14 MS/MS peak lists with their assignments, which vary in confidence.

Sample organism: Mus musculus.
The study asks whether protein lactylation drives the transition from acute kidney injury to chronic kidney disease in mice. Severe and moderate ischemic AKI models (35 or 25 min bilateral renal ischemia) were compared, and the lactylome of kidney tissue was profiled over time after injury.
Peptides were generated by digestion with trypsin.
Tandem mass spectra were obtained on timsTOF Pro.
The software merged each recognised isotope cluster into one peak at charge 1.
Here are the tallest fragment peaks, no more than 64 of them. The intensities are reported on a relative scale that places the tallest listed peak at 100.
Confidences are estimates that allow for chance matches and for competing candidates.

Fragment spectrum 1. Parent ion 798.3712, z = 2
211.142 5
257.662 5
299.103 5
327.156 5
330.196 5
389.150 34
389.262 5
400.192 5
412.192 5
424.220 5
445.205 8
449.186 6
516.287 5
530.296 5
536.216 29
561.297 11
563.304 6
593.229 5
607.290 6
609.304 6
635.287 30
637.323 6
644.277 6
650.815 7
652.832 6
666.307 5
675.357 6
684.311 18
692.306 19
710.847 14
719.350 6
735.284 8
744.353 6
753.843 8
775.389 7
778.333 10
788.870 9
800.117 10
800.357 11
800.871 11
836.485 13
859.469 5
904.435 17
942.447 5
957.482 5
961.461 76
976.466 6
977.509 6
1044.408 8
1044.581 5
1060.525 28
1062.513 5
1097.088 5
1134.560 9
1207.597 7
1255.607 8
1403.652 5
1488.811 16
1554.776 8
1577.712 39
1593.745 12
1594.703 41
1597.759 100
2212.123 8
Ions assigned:
389.150  b3
536.216  b4
561.297  y4
607.290  a5
635.287  b5
684.311  y11(2+)
692.306  b6
775.389  y6
904.435  y7
961.461  y8
1060.525  y9
1207.597  y10
Best match: DLC(+57.02)FVGEDVDGK(+86.04)R
How sure: 90%
Close rivals: nothing close
Explained intensity: 35%
Backbone bonds with an ion: 7 of 12
Source protein: CTP synthase 2 (Ctps2, P70303)

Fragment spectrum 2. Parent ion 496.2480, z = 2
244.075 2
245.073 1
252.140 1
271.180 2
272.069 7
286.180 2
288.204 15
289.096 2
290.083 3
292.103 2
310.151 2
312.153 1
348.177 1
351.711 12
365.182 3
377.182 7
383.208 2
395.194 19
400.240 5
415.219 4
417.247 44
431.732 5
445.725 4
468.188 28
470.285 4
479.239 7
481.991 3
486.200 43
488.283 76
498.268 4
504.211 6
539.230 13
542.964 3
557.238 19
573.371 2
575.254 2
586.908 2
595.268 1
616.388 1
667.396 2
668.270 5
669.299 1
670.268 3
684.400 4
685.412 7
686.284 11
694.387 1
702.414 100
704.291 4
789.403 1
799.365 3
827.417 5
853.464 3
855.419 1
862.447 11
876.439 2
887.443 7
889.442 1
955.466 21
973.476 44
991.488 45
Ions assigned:
271.180  y2-17
272.069  b2-18
288.204  y2
290.083  b2
351.711  y5(2+)
415.219  K(+86.04)AE internal
417.247  y3
431.732  y6(2+)
486.200  b3-18
488.283  y4
504.211  b3
557.238  b4-18
575.254  b4
684.400  y5-18
686.284  b5-18
702.414  y5
704.291  b5
799.365  b6-18
862.447  y6
991.488  prec
Best match: EC(+57.02)K(+86.04)AELR
How sure: 90%
Close rivals: nothing close
Explained intensity: 65%
Backbone bonds with an ion: 5 of 6
Source protein: Platelet-activating factor acetylhydrolase IB subunit beta (Pafah1b1, P63005)

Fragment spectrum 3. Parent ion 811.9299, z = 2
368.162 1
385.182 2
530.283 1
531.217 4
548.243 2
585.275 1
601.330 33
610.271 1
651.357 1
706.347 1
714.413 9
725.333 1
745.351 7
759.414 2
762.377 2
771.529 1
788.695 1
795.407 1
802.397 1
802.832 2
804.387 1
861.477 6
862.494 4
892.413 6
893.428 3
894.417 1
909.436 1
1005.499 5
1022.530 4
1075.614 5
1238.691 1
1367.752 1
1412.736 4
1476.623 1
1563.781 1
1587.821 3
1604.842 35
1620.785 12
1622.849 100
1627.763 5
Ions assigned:
385.182  b3
531.217  b4-17
548.243  b4
601.330  y5
714.413  y6
745.351  b5-17
762.377  b5
861.477  y7
892.413  b6-17
909.436  b6
1005.499  b7-17
1022.530  b7
1075.614  y8
1622.849  prec
Best match: QQQYK(+86.04)FLPSELR
How sure: 40%
Close rivals: nothing close

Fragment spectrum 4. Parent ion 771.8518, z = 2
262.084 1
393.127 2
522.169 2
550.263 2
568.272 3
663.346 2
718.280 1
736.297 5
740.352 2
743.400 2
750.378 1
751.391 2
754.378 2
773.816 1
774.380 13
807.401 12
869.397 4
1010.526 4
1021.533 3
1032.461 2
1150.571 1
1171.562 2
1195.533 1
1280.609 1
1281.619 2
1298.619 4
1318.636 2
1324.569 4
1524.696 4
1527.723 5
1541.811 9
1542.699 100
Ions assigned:
262.084  b2
393.127  b3
522.169  b4
550.263  y4
663.346  y5
718.280  b5-18
736.297  b5
743.400  y7-64
750.378  y6
807.401  y7
1021.533  y8
1150.571  y9
1281.619  y10
1542.699  prec
Best match: TC(+57.02)MEK(+86.04)GSIM(+15.99)LDR
How sure: 90%
Close rivals: nothing close
Explained intensity: 68%
Backbone bonds with an ion: 7 of 11
Source protein: Electrogenic sodium bicarbonate cotransporter 1 (Slc4a4, O88343)

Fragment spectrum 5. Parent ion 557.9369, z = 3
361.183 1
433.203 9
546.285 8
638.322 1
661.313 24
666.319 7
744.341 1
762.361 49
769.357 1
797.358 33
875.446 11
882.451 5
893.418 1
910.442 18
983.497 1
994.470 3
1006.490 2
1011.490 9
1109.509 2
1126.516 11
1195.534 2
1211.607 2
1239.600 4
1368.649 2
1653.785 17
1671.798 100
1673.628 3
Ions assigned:
433.203  y3
546.285  y4
638.322  a5
661.313  y5
666.319  b5
762.361  y6
797.358  b6
875.446  y7
882.451  a7
893.418  b7-17
910.442  b7
983.497  a8
994.470  b8-17
1006.490  y8
1011.490  b8
1126.516  b9
1211.607  a10
1239.600  b10
1368.649  b11
1671.798  prec
Best match: NK(+86.04)HEAMITDLEER
How sure: 90%
Close rivals: nothing close
Explained intensity: 92%
Backbone bonds with an ion: 7 of 12
Source protein: Myosin-9 (Myh9, Q8VDD5)

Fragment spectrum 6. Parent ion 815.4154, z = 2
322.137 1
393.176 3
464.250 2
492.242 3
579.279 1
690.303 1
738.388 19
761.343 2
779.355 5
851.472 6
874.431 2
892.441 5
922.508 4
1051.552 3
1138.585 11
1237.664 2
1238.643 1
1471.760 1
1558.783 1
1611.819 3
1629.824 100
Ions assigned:
322.137  b3
393.176  b4
464.250  a5
492.242  b5
579.279  b6
690.303  b7-18
738.388  y5
761.343  b8-18
779.355  b8
851.472  y6
874.431  b9-18
892.441  b9
922.508  y7
1051.552  y8
1138.585  y9
1471.760  y12
1558.783  y13
1629.824  prec
Best match: ASYAVSEAIPK(+86.04)DHR
How sure: 90%
Close rivals: nothing close
Explained intensity: 96%
Backbone bonds with an ion: 9 of 13
Source protein: Xaa-Pro aminopeptidase 1 (Xpnpep1, Q6P1B1)

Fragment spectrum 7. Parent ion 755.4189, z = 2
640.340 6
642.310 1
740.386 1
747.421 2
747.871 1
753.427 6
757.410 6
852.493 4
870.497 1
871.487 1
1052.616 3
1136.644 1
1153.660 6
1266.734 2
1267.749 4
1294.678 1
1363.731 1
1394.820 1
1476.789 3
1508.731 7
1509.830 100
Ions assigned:
640.340  y5
740.386  b6-17
753.427  y6
757.410  b6
852.493  y7
870.497  b7
1052.616  y8
1136.644  y9-17
1153.660  y9
1266.734  y10
1363.731  b11
1394.820  y11
1509.830  prec
Best match: DQLTK(+72.02)VLQEHVK
How sure: 75%
Close rivals: nothing close

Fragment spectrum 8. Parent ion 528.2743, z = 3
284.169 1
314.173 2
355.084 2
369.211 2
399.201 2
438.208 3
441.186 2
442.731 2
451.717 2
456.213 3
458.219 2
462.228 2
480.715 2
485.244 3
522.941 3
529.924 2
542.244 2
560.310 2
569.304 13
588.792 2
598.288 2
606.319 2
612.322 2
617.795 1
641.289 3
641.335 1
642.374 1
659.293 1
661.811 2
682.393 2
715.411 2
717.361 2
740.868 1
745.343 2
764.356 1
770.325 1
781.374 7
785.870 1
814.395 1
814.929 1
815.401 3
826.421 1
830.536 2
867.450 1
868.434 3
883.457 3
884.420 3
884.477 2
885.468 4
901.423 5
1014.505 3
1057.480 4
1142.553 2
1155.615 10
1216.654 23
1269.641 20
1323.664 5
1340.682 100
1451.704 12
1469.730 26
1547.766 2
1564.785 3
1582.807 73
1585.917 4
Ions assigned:
284.169  y2
314.173  b3
399.201  y3
438.208  y4-18
442.731  y8(2+)
456.213  y4
485.244  b5
569.304  y5
682.393  y6
814.395  b7
901.423  b8
1014.505  b9
1155.615  y10
1269.641  y11
1323.664  y12-17
1340.682  y12
1451.704  y13-18
1469.730  y13
1582.807  prec
Best match: LEANGK(+86.04)N(+0.98)SIIGDHK
How sure: 30%
Close rivals: LEAN(+0.98)GK(+86.04)NSIIGDHK, 10%

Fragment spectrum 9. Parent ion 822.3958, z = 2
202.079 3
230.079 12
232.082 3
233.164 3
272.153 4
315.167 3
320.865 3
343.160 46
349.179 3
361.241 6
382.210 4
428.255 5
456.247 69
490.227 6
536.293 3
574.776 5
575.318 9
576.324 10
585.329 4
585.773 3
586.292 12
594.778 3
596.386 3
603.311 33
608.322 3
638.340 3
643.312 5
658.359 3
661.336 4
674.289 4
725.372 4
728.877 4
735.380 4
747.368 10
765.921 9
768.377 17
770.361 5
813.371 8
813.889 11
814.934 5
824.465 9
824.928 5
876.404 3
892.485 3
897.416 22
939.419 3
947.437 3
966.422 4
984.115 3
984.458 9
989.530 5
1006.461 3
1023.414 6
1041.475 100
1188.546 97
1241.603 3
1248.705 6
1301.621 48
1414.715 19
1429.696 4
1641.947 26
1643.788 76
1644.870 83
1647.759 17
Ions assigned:
202.079  a2
230.079  b2
315.167  a3
343.160  b3
361.241  y2
456.247  b4
575.318  a5
585.773  y9-18(2+)
586.292  b5-17
594.778  y9(2+)
603.311  b5
643.312  b6-17
747.368  b7
768.377  y5
813.889  prec-17(2+)
876.404  b8
897.416  y6
966.422  y7-18
984.458  y7
1041.475  y8
1188.546  y9
1301.621  y10
1414.715  y11
1643.788  prec
Best match: DNILFGSEYDEKK(+86.04)
How sure: 65%
Close rivals: DNILFGSEYDEK(+86.04)K, 25%

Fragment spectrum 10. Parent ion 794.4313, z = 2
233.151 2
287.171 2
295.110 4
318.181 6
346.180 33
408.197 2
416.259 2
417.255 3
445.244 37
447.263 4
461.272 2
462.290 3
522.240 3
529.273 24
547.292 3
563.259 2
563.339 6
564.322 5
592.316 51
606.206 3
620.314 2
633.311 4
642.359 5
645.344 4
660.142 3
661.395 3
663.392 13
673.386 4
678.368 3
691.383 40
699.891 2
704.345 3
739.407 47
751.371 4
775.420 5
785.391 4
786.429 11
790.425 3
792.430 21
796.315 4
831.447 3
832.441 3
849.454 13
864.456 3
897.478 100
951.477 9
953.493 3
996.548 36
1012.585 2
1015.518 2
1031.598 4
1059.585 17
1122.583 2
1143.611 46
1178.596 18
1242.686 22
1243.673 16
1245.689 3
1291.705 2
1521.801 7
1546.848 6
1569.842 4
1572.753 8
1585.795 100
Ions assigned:
318.181  a2
346.180  b2
417.255  a3
445.244  b3
447.263  VFVT internal
461.272  K(+86.04)VF internal
529.273  y5
564.322  a4
592.316  b4
642.359  y6
663.392  a5
691.383  b5
739.407  y7
792.430  b6
831.447  b7-18
849.454  b7
897.478  y9
996.548  y10
1031.598  a9
1059.585  b9
1143.611  y11
1242.686  y12
Best match: MK(+86.04)VFVTGPLPAEGR
How sure: 85%
Close rivals: nothing close
Explained intensity: 65%
Backbone bonds with an ion: 8 of 13
Source protein: Glyoxylate reductase/hydroxypyruvate reductase (Grhpr, Q91Z53)

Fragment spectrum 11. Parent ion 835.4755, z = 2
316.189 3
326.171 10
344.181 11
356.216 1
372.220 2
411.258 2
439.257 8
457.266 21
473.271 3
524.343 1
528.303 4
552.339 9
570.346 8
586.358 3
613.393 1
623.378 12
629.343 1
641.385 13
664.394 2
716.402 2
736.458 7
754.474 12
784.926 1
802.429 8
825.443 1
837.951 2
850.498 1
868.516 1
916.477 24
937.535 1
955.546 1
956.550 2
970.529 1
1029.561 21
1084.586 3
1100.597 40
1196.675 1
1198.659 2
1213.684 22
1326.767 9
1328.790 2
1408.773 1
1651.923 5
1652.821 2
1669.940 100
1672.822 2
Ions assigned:
316.189  a2
326.171  b2-18
344.181  b2
372.220  y3
439.257  b3-18
457.266  b3
473.271  y4
552.339  b4-18
570.346  b4
586.358  y5
613.393  a5
623.378  b5-18
641.385  b5
736.458  b6-18
754.474  b6
802.429  y7
850.498  b7-18
868.516  b7
916.477  y8
937.535  b8-18
955.546  b8
1029.561  y9
1084.586  b9
1100.597  y10
1213.684  y11
1326.767  y12
1408.773  b12-18
1669.940  prec
Best match: EK(+86.04)IIAINSELTQPK
How sure: 90%
Close rivals: nothing close
Explained intensity: 91%
Backbone bonds with an ion: 10 of 13
Source protein: Fatty acyl-CoA reductase 1 (Far1, Q922J9)

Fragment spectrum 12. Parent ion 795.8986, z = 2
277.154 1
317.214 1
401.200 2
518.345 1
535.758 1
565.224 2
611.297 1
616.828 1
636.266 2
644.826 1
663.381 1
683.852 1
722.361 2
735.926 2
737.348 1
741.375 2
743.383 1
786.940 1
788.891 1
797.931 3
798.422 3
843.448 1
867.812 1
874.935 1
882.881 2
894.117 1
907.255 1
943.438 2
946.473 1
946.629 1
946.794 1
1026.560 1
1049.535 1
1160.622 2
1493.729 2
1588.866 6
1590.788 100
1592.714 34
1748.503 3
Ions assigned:
565.224  y4
636.266  y5
737.348  y11-18(2+)
743.383  b5
1026.560  b8
1590.788  prec
Best match: VHYEK(+86.04)VLAEC(+57.02)EK
How sure: 40%
Close rivals: nothing close

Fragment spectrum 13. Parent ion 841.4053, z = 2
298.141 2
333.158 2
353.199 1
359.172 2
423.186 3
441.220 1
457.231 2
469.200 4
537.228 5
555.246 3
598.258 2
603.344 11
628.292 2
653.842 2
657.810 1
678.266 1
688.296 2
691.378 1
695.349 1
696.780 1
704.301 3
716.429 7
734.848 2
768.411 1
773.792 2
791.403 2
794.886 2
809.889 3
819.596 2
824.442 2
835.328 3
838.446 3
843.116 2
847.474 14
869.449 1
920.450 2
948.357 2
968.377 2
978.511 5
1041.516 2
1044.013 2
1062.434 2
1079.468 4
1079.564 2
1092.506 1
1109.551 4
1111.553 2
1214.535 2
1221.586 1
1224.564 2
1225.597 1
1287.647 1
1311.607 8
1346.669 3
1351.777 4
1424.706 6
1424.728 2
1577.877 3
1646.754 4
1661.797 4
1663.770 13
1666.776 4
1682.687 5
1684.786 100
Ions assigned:
359.172  MIN internal
555.246  b5-18
603.344  y4
704.301  b6
716.429  y5
835.328  b7
847.474  y6
948.357  b8-18
978.511  y7
1062.434  b9-17
1079.468  b9
1092.506  y8-17
1109.551  y8
1224.564  y9
1311.607  y10
1424.706  y11
Best match: EQLSDMMMINK(+86.04)QK
How sure: 80%
Close rivals: EQLSDMMMINKQK(+86.04), 5%
Source protein: Ras GTPase-activating-like protein IQGAP1 (Iqgap1, Q9JKF1)

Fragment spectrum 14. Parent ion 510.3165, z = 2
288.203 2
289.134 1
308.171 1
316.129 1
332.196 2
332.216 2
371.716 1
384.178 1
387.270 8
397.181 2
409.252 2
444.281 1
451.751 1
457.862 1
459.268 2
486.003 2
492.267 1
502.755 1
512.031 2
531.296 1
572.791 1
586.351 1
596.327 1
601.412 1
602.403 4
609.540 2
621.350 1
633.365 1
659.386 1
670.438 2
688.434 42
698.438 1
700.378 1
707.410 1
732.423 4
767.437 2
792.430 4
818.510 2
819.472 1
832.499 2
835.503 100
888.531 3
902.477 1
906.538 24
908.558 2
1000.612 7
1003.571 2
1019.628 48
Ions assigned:
288.203  y2
332.196  b3
387.270  y3
409.252  y6-18(2+)
633.365  b5
688.434  y5
732.423  b6
835.503  y6
888.531  y7-18
906.538  y7
1019.628  prec
Best match: LAFSK(+86.04)VLR
How sure: 90%
Close rivals: nothing close
Explained intensity: 79%
Backbone bonds with an ion: 5 of 7
Source protein: Transcriptional regulator QRICH1 (Qrich1, Q3UA37)